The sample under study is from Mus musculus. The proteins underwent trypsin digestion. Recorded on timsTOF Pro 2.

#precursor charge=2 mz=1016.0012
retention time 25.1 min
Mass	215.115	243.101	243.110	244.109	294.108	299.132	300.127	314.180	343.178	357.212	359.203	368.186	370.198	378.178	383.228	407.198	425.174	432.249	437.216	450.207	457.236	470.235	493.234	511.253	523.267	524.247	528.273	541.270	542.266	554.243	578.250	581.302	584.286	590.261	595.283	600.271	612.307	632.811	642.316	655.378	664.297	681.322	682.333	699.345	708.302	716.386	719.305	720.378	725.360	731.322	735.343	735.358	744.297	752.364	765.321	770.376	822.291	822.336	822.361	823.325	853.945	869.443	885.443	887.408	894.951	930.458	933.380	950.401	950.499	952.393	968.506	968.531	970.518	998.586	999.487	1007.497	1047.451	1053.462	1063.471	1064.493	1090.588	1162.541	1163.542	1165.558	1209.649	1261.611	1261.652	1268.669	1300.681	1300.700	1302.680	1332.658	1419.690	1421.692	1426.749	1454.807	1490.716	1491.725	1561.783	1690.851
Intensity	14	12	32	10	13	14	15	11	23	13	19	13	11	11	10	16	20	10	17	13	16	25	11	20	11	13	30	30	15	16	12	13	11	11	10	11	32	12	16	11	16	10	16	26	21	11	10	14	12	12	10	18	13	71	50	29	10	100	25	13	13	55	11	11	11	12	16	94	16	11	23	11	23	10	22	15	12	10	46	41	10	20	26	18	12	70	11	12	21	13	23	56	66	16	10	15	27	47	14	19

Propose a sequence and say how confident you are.
NGAVQAASAVVLQGGEEM[Oxidation]QR, 0.98

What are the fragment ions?
215.115 (a(3)), 243.110 (b(3)), 357.212 (int. SAVV), 450.207 (y(3)), 470.235 (b(5)), 523.267 (b(6)-H2O), 524.247 (b(6)-NH3), 541.270 (b(6)), 595.283 (b(7)-NH3), 612.307 (b(7)), 681.322 (b(8)-H2O), 699.345 (b(8)), 708.302 (y(5)), 752.364 (b(9)-H2O), 765.321 (y(6)), 770.376 (b(9)), 822.336 (y(7)), 869.443 (b(10)), 894.951 (y(17)^2), 930.458 (y(18)^2), 933.380 (y(8)-NH3), 950.401 (y(8)), 950.499 (b(11)-H2O), 968.506 (b(11)), 999.487 (y(9)-CH4SO), 1007.497 (parent-NH3^2), 1063.471 (y(9)), 1162.541 (y(10)), 1163.542 (y(10)+i), 1209.649 (b(13)), 1261.611 (y(11)), 1332.658 (y(12)), 1419.690 (y(13)), 1490.716 (y(14)), 1491.725 (y(14)+i), 1561.783 (y(15))

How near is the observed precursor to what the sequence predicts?
Expected m/z 1015.9998; deviation +1.4 ppm.